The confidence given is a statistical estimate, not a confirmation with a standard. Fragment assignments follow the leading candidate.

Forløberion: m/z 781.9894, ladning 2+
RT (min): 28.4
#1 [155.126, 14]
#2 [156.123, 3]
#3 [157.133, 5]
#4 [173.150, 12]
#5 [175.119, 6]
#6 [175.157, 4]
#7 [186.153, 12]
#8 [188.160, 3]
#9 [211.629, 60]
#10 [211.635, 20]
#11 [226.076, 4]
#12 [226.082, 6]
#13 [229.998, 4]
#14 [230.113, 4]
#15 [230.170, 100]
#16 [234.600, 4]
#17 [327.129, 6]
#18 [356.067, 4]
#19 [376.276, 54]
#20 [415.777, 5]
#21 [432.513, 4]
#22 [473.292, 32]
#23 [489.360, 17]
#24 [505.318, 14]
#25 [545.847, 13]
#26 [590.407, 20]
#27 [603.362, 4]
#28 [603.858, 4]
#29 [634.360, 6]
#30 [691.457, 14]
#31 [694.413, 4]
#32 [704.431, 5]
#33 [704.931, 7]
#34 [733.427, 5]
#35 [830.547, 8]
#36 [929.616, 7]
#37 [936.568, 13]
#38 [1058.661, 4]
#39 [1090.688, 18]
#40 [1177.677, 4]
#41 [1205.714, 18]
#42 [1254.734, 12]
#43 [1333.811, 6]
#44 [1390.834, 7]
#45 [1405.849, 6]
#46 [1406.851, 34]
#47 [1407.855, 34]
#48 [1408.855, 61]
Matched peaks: 376.276 is y1 +K(+229.16) | 505.318 is y2 +E | 634.360 is y3 +E | 733.427 is y4 +V | 1090.688 is y5 +K(+229.16) | 545.847 is y5(2+) | 1205.714 is y6 +D | 603.362 is y6(2+) | 473.292 is b2 +(+229.16)-KD | 830.547 is b3 +K(+229.16) | 929.616 is b4 +V | 1058.661 is b5 +E | 230.170 is intact tag | 603.858 is y6(2+) isotope
Best candidate: (+229.16)-KDK(+229.16)VEEK(+229.16), probability 65% or K(+229.16)DK(+229.16)VEEK(+229.16), probability 25%
These differ only in where the modification sits.
Neutral mass: 1561.964 Da

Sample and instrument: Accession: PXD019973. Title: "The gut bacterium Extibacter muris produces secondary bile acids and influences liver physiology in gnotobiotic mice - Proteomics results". Sample species: Mus musculus. Experimental condition: material: liver. Digestion: trypsin. Acquired on Q Exactive HF.